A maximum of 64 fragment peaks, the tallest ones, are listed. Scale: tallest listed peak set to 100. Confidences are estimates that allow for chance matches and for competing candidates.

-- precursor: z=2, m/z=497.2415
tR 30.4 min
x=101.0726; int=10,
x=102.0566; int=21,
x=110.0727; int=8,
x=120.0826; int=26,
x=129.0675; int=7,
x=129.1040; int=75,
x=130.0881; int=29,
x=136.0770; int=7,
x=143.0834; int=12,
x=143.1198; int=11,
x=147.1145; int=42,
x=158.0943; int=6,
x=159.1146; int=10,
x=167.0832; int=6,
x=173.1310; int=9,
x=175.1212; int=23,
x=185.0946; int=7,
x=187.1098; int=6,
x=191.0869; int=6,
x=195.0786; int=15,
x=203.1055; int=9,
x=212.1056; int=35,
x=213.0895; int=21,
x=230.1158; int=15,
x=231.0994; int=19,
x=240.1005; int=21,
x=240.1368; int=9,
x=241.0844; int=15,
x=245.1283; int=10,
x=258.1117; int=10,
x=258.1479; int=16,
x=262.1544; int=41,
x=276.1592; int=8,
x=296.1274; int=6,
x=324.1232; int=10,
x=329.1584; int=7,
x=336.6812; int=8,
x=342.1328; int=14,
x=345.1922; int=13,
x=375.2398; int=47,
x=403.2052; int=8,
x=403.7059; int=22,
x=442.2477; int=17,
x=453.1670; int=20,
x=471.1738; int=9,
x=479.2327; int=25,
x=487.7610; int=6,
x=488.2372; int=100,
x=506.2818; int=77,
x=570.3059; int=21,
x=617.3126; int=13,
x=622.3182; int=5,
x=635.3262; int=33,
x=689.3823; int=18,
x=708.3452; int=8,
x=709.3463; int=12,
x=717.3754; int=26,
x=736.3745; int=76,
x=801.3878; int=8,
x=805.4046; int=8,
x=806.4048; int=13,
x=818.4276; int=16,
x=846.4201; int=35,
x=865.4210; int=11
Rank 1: QETEMLSR 0.99
PTMs: none; Calculated mass: 992.4597 Da; Mass error: +8.8 ppm; Explained intensity: 48%; Source protein: Oligopeptidase F (pepF, A0AB35FY78); Location: 36-43; Species: Leuconostoc gelidum; Order not shown by the fragments: none
What each peak is:
ion	m/z
a1	101.07
imm. E	102.06
y1-NH3	158.09
y1	175.12
internal-ET-CO	203.11
internal-ET-H2O	213.09
a2	230.12
internal-ET	231.10
b2-H2O	240.10
b2-NH3	241.08
y2-NH3	245.13
b2	258.11
y2	262.15
b3-NH3	342.13
y3	375.24
b4-NH3	471.17
precursor-H2O(2+)	488.24
y4	506.28
y5-H2O	617.31
y5	635.33
y6	736.37
y7	865.42

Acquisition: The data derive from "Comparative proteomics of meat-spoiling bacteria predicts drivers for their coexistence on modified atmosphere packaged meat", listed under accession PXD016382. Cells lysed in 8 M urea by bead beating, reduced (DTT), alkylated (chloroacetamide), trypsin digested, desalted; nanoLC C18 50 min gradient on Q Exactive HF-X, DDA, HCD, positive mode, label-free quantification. enzyme=trypsin. MS/MS on Q Exactive HF-X, fragmentation by HCD.